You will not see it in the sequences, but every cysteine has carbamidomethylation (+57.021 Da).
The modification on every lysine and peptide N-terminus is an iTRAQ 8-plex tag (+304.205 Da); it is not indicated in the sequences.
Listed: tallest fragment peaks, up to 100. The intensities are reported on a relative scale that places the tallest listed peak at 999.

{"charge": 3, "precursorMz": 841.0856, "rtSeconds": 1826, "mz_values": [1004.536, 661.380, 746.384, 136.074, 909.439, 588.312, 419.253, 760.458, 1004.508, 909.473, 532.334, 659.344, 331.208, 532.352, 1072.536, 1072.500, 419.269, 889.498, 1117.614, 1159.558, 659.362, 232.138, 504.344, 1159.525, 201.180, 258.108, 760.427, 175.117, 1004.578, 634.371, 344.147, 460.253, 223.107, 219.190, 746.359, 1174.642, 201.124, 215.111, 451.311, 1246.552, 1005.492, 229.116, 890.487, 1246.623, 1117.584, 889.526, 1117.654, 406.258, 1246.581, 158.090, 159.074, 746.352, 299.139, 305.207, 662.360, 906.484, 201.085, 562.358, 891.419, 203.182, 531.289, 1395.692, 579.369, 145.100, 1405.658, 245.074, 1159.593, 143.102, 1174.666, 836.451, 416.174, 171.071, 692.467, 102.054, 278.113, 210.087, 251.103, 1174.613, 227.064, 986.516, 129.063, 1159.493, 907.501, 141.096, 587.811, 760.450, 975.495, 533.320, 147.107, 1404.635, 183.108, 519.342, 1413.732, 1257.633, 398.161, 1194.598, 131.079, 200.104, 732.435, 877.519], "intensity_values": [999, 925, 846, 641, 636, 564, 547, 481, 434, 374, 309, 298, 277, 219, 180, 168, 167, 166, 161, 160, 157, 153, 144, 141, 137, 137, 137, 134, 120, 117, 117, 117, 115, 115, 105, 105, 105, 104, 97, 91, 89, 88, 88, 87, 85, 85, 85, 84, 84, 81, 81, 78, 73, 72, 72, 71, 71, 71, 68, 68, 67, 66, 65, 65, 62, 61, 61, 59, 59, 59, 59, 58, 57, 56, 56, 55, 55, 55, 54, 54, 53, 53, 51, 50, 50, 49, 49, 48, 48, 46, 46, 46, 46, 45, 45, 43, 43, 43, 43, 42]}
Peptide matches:
  NIEVEDLGTSSYYSAGAEVGR | high, 99%
Formula: C101[13C]7H169N28[15N]O40
Precursor error: +2.5 ppm
Explained intensity: 56%
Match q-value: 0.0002
Neutral mass: 2520.235 Da
What each peak is:
661.380  b3
746.384  y8
136.074  immonium Y
909.439  y9
588.312  y6
419.253  b1
1004.508  b6
532.334  b2
659.344  y7
331.208  y3
1072.500  y10
889.498  b5
1117.614  b7
232.138  y2
504.344  a2
1159.525  y11
258.108  internal GAE
175.117  y1
344.147  internal VED
460.253  y4
223.107  internal SY-CO
201.124  internal EV-CO
215.111  y2-NH3
229.116  internal EV
1246.581  y12
158.090  y1-NH3
159.074  internal GT
201.085  internal AE
891.419  y9-H2O
531.289  y5
245.074  internal ED
102.054  immonium E
251.103  internal SY
1174.613  b8
227.064  internal ED-H2O
986.516  b6-H2O
760.450  b4
1404.635  y14
200.104  internal AGA

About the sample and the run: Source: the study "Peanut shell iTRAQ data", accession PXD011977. The sample was sourced from Arachis hypogaea. The sample: run type: fraction series; material: shell; extract: high-pH reversed-phase peptide fraction; itraq channels: mixed treatment conditions. Peptides were produced with trypsin as the protease. Instrument: TripleTOF 5600.